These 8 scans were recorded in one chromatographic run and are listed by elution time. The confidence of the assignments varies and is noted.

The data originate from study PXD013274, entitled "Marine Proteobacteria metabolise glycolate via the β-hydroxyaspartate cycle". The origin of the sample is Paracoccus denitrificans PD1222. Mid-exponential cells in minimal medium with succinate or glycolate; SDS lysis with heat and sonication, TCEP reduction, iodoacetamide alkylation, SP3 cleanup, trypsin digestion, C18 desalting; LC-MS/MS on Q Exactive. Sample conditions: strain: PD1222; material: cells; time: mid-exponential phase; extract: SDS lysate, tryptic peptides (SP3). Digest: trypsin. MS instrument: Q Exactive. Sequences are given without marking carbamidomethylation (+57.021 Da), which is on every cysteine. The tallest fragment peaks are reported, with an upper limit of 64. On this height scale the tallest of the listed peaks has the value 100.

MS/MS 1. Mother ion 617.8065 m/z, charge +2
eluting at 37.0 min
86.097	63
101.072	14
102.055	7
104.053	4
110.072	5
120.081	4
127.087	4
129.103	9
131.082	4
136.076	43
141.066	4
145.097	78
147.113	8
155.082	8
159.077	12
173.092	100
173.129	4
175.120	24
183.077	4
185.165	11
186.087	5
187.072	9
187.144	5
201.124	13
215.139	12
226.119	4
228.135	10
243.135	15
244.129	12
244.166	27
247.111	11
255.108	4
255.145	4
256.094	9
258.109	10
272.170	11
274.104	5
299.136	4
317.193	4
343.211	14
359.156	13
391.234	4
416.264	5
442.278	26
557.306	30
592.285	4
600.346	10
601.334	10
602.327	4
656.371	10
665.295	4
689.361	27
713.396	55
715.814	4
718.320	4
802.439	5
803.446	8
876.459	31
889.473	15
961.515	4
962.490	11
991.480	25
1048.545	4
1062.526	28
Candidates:
1. TAADYGVDVAPR [99%]
Chemical formula: C53H83N15O19
Taxon: Paracoccus denitrificans
Ion assignments: 136.08 = immonium Y; 145.10 = a2; 155.08 = b2-18; 159.08 = int AD-28; 173.09 = b2; 175.12 = y1; 187.07 = int AD; 226.12 = b3-18; 244.13 = b3; 255.15 = y2-17; 258.11 = int AAD; 272.17 = y2; 343.21 = y3; 359.16 = b4; 442.28 = y4; 557.31 = y5; 656.37 = y6; 713.40 = y7; 876.46 = y8; 991.48 = y9; 1062.53 = y10

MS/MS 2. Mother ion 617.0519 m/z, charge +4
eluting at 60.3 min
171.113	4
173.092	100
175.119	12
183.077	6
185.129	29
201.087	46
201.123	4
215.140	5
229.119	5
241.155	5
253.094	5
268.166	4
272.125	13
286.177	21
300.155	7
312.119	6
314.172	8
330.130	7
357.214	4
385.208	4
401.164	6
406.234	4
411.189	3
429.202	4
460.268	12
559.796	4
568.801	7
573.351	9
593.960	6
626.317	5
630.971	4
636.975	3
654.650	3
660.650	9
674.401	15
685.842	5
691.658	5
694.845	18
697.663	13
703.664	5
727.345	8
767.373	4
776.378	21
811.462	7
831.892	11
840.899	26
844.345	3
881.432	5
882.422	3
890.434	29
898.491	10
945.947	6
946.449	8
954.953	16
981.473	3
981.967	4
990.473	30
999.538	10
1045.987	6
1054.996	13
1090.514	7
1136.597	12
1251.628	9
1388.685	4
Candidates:
1. TALAEAEVEYHDHTSHTIWVR [99%]
Chemical formula: C109H161N31O35
Taxon: Paracoccus denitrificans
Ion assignments: 173.09 = b2; 175.12 = y1; 183.08 = int AE-18; 185.13 = int AL; 201.09 = int AE; 201.12 = int EV-28; 215.14 = int TI; 229.12 = int EV; 253.09 = int HD; 268.17 = b3-18; 272.13 = int AEA; 286.18 = b3; 300.16 = int AEV; 312.12 = int EAE-18; 314.17 = int LAE; 330.13 = int EAE; 357.21 = b4; 385.21 = int ALAE; 401.16 = int AEAE; 406.23 = y6^2; 429.20 = int EAEV; 460.27 = y3; 559.80 = y9-18^2; 568.80 = y9^2; 573.35 = y4; 593.96 = y14^3; 626.32 = y10^2; 636.98 = y15^3; 660.65 = y16^3; 674.40 = y5; 685.84 = y11-18^2; 694.85 = y11^2; 703.66 = y17^3; 727.35 = y18^3; 767.37 = y12-18^2; 776.38 = y12^2; 811.46 = y6; 831.89 = y13-18^2; 840.90 = y13^2; 881.43 = y14-18^2; 890.43 = y14^2; 898.49 = y7; 945.95 = y15-18^2; 946.45 = y15-17^2; 954.95 = y15^2; 981.47 = y16-18^2; 981.97 = y16-17^2; 990.47 = y16^2; 999.54 = y8; 1045.99 = y17-18^2; 1055.00 = y17^2; 1090.51 = y18^2; 1136.60 = y9; 1251.63 = y10; 1388.69 = y11

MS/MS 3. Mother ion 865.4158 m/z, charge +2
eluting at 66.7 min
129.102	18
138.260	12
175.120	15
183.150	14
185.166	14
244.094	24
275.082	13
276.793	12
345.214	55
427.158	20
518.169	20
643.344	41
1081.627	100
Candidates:
1. DQNCMPGEAVVALPTK [90%]
Chemical formula: C72H120N20O25S2
Taxon: Paracoccus denitrificans
Ion assignments: 129.10 = y1-18; 244.09 = b2; 275.08 = int NC; 345.21 = y3; 518.17 = b4; 1081.63 = y11

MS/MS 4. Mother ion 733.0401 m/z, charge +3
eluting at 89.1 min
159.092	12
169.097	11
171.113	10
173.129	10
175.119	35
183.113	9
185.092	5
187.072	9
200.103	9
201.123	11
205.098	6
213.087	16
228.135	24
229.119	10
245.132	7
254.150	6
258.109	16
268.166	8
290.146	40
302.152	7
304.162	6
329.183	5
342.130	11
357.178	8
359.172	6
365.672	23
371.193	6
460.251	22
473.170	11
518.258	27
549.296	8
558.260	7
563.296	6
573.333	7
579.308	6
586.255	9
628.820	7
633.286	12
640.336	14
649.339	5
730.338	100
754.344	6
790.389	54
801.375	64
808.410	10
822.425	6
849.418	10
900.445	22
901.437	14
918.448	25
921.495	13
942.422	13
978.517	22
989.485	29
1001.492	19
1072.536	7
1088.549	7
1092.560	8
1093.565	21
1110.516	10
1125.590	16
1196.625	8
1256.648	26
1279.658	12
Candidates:
1. VGWVHTQLGFATVAPDIDDR [99%]
Chemical formula: C99H149N27O30
Taxon: Paracoccus denitrificans
Ion assignments: 159.09 = immonium W; 169.10 = int AP; 171.11 = int LG; 173.13 = int TV-28; 175.12 = y1; 183.11 = int TV-18; 185.09 = int PD-28; 201.12 = int TV; 205.10 = int GF; 213.09 = int PD; 229.12 = int DI; 268.17 = int VAP; 290.15 = y2; 365.67 = y6^2; 518.26 = y4; 563.30 = b10^2; 579.31 = b5; 633.29 = y5; 640.34 = b12-18^2; 649.34 = b12^2; 730.34 = y6; 801.38 = y7; 808.41 = b7; 900.45 = y8; 921.50 = b8; 978.52 = b9; 1001.49 = y9; 1072.54 = y10; 1125.59 = b10; 1196.63 = b11; 1279.66 = b12-18
Probably co-isolated: GAVEPDEMLPAVAQGCIGVER (3+), giving 228.14 = b3; 304.16 = y2; 357.18 = b4; 460.25 = y4; 573.33 = y5; 790.39 = y7; 918.45 = y8; 942.42 = b9; 989.49 = y9; 1088.55 = y10; 1110.52 = b11; 1256.65 = y12

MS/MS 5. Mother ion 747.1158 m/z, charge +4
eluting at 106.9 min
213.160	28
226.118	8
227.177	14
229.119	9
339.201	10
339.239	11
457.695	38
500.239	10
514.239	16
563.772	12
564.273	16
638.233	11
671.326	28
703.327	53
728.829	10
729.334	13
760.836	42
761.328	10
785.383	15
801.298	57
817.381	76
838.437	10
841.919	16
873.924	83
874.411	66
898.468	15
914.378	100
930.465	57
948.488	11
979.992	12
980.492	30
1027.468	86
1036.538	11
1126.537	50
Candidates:
1. NHPECYLIVLLIDERPEEVTDM(ox)QR [90%]
Chemical formula: C128H205N35O43S2
Taxon: Paracoccus denitrificans
Ion assignments: 213.16 = int IV; 227.18 = int LI; 229.12 = int ID; 457.70 = b7^2; 514.24 = b8^2; 563.77 = b9^2; 564.27 = b9^2 13C; 638.23 = b5; 671.33 = y11-64^2; 703.33 = y11^2; 760.84 = y12^2; 785.38 = y13-64^2; 801.30 = b6; 817.38 = y13^2; 841.92 = y14-64^2; 873.92 = y14^2; 898.47 = y15-64^2; 914.38 = b7; 930.47 = y15^2; 979.99 = y16^2; 1027.47 = b8; 1036.54 = y17^2; 1126.54 = b9

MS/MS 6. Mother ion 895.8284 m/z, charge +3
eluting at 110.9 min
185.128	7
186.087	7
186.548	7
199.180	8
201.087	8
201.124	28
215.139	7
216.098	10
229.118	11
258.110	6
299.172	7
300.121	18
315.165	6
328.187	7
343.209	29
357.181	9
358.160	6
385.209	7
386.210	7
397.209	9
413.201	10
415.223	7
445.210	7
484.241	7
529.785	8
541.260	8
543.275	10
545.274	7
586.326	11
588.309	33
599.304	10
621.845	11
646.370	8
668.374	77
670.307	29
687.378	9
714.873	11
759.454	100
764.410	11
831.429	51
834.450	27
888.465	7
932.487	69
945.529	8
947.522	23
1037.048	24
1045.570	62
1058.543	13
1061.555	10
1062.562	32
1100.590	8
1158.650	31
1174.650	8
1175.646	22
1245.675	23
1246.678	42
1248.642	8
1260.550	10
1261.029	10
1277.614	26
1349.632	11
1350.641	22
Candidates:
1. HPIGAVAIPSDLAGEVLITYPVEPAR [90%]
Chemical formula: C123H197N31O36
Taxon: Paracoccus denitrificans
Ion assignments: 185.13 = int AI; 201.12 = int DL-28; 215.14 = int IT; 229.12 = int DL; 258.11 = int AGE; 299.17 = int GAVA; 300.12 = int PSD; 343.21 = y3; 397.21 = int VEPA; 413.20 = int IPSD; 484.24 = int PSDLA; 529.79 = b11^2; 541.26 = int PSDLAG; 586.33 = b12^2; 621.85 = b13^2; 646.37 = b7; 668.37 = y6; 714.87 = b15^2; 759.45 = b8; 764.41 = b16^2; 831.43 = y7; 932.49 = y8; 1045.57 = y9; 1158.65 = y10

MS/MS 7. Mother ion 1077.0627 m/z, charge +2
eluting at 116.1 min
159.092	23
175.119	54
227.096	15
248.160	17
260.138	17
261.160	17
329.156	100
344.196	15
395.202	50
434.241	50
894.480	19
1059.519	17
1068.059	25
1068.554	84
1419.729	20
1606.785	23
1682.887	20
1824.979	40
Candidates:
1. RGDLPLIESLATLSYEGYR [60%]
Ion assignments: 175.12 = y1; 329.16 = b3; 395.20 = y3; 1059.52 = y9; 1068.06 = p-18^2; 1068.55 = p-17^2; 1824.98 = y16

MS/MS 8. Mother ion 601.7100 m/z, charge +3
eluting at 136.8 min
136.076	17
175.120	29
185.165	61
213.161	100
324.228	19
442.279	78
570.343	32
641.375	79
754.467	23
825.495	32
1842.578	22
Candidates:
1. VLLPILTEVALAQPGLR [90%]
Chemical formula: C84H147N21O22
Taxon: Paracoccus denitrificans
Ion assignments: 175.12 = y1; 185.17 = a2; 213.16 = b2; 324.23 = int LLP; 442.28 = y4; 570.34 = y5; 641.38 = y6; 754.47 = y7; 825.50 = y8